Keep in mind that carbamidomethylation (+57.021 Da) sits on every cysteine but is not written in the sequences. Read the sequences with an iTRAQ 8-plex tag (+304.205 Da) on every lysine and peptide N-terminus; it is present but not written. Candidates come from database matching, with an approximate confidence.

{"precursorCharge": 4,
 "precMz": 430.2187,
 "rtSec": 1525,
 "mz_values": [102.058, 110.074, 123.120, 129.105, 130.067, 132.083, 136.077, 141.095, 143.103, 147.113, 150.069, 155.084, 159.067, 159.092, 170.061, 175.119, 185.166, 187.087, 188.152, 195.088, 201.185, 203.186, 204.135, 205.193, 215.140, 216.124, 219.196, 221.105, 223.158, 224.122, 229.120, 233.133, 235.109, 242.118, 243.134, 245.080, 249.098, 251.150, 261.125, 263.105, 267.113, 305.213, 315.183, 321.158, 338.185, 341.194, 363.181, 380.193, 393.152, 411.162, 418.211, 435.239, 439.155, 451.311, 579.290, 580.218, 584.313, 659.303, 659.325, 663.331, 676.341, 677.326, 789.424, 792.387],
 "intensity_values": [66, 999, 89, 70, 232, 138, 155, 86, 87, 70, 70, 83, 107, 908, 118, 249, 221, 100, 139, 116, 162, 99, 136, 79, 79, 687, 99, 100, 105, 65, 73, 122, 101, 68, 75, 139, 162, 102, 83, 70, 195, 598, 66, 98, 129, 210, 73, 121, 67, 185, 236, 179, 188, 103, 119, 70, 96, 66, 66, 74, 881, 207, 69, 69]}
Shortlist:
1. WGDEHIPGSPYR (prob. 99%)
Elemental formula: C71[13C]7H112N21[15N]O22 | Explained intensity: 46% | Bonds covered: 8 of 11 | Observed mass: 1716.846 Da | Residues the ladder does not order: W1-D3, G8-S9
Peak annotations:
175.119: y1 +R
338.185: y2 +Y
435.239: y3 +P
579.290: y5 +GS
676.341: y6 +P
789.424: y7 +I
663.331: b3 +WGD
792.387: b4 +E
321.158: y2-NH3
418.211: y3-NH3
659.325: y6-NH3
380.193: EHI internal
110.074: imm. H
136.077: imm. Y
159.092: imm. W
305.213: tag ion

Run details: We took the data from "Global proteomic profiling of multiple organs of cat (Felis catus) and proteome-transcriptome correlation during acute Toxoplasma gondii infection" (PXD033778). The sample was taken from Felis catus. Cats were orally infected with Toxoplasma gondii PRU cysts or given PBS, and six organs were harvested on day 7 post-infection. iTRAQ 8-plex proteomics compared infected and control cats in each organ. Conditions of this sample: time: 7 days post-infection. Cleaved with trypsin. Instrument used: TripleTOF 5600.